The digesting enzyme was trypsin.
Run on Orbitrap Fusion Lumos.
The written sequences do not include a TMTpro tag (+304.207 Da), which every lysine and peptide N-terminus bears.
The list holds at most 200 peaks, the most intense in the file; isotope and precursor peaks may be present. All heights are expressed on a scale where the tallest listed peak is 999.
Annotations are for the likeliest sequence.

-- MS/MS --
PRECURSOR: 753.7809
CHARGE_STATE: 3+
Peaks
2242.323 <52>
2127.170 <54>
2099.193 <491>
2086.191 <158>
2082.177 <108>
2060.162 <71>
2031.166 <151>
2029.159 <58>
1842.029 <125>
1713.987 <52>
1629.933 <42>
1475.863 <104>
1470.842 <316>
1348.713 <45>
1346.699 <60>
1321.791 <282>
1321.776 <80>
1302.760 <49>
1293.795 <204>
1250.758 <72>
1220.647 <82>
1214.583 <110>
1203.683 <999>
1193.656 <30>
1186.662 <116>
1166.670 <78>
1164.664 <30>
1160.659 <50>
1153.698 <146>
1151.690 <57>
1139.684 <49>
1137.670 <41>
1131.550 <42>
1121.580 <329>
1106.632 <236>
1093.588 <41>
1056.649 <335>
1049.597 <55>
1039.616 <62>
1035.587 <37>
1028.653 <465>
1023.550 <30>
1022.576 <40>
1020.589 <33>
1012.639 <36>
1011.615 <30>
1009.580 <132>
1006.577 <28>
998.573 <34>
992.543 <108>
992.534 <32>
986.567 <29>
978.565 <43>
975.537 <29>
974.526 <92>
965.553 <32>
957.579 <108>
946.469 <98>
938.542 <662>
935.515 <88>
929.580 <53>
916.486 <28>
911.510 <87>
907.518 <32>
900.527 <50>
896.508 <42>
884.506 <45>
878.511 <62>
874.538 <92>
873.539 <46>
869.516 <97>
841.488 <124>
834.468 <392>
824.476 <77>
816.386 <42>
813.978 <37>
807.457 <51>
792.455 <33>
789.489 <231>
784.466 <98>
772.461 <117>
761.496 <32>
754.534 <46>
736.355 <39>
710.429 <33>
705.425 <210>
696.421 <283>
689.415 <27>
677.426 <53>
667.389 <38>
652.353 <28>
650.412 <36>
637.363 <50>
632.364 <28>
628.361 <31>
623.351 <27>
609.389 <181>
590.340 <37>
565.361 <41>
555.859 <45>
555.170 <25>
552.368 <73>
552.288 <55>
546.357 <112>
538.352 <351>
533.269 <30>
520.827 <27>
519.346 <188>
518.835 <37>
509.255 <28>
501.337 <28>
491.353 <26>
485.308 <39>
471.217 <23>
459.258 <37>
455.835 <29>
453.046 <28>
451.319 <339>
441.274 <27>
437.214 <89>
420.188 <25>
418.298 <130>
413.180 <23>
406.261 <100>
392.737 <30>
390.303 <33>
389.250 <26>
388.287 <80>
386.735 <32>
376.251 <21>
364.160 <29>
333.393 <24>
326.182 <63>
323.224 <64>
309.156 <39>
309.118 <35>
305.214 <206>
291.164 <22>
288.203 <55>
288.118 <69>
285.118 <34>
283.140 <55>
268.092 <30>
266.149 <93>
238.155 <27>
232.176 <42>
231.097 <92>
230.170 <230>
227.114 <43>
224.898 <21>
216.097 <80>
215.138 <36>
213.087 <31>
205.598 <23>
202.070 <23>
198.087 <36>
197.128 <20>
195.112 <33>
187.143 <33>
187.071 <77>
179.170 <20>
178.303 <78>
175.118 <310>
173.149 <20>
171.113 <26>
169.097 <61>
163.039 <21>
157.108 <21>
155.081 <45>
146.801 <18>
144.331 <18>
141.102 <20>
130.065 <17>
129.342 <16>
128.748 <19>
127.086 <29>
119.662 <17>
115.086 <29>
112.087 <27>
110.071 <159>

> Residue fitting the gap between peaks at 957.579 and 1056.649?
Difference 99.070, in line with valine (V) (residue mass 99.068).

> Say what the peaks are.
112.087 → R-NH3 immonium
127.086 → PG-CO internal
141.102 → PA-CO internal
155.081 → PG internal
157.108 → y1-H2O
169.097 → PA internal
171.113 → AV internal
175.118 → y1
187.143 → LT-CO internal
195.112 → PP internal
197.128 → VP internal
198.087 → QS-H2O internal
215.138 → LT internal
216.097 → QS internal
266.149 → PPA internal
283.140 → PGQ internal
288.203 → y2
305.214 → tag ion
309.156 → PGPG internal
386.735 → b4-NH3^2
389.250 → y3
390.303 → a1
392.737 → y7^2
418.298 → b1
437.214 → PGPGQ internal
485.308 → y4-NH3
546.357 → b2
761.496 → a4
772.461 → b4-NH3
784.466 → y7
789.489 → b4
813.978 → y16^2
841.488 → y8
869.516 → b5-NH3
929.580 → a6
938.542 → y9
957.579 → b6
986.567 → b17^2
992.543 → y10-NH3
1009.580 → y10
1028.653 → a7
1039.616 → b7-NH3
1056.649 → b7
1106.632 → y11
1153.698 → b8
1186.662 → y12-NH3
1203.683 → y12
1250.758 → b9
1293.795 → a10
1302.760 → y13
1321.791 → b10
1470.842 → y15
1475.863 → b12
1629.933 → b14
1713.987 → y17
1842.029 → y18

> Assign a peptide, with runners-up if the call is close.
LQSRPAVPPAPGPGQLTLR
Confidence: 99%